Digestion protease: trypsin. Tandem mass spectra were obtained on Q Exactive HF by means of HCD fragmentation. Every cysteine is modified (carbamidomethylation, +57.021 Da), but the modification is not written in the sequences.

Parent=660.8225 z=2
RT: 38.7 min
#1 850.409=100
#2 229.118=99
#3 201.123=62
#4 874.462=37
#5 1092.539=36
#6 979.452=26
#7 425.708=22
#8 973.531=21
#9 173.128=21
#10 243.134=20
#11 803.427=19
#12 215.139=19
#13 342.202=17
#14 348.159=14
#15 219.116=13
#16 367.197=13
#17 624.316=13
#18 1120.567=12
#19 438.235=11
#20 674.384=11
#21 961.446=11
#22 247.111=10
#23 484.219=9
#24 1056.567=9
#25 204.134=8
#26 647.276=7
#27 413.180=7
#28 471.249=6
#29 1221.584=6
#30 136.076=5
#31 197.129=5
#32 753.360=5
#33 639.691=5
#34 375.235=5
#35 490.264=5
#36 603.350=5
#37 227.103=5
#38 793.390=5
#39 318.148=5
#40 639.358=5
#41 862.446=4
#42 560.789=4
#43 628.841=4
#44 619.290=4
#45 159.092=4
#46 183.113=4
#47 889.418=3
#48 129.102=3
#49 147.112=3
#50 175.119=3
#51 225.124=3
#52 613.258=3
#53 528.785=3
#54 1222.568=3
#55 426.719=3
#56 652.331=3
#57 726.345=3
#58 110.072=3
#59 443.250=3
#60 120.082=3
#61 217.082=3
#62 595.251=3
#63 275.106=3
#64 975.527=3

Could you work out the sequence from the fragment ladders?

The precursor at m/z 660.8225 with charge 2+ has a neutral mass of 1319.630 Da.

Take water plus a proton (19.018) as the start and read the y series from the C-terminus:
y1 147.112: +128.094 = K
y2 204.134: +57.022 = G
y3 367.197: +163.063 = Y
y4 438.235: +71.038 = A
y5 624.316: +186.081 = W
y6 753.360: +129.044 = E
y7 850.409: +97.049 = P
y8 979.452: +129.043 = E
y9 1092.539: +113.087 = L/I
y10 1221.584: +129.045 = E
From: last y ion; to: whole peptide (MH+); difference: 99.05 = V

b series (read from the N-terminus; start 1.007, a proton):
b2 229.118: +228.111 = a mass that would fit D + L/I, or E + V, or M + P
b3 342.202: +113.084 = L/I
b4 471.249: +129.047 = E

This spectrum was matched to VEIEPEWAYGK, which has a computed mass of 1319.640 Da. These steps cannot tell L from I.

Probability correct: 90%
Peaks accounted for:
129.10 y1-H2O
136.08 imm Y
147.11 y1
159.09 imm W
201.12 a2
204.13 y2
215.14 internal EI-CO
225.12 internal EI-H2O
227.10 internal EP
229.12 b2
243.13 internal EI
342.20 b3
367.20 y3
413.18 internal PEW
425.71 y7²⁺
438.24 y4
443.25 a4
471.25 b4
484.22 internal PEWA
624.32 y5
753.36 y6
850.41 y7
961.45 y8-H2O
979.45 y8
1092.54 y9
1221.58 y10
Likely interfering peptide: TVM[Oxidation]VAEALDISR [z=2] - y1 175.12, b3 348.16, y3 375.24, y4 490.26, y5 603.35, y6 674.38, y7 803.43, y8 874.46, y9 973.53, y10 1120.57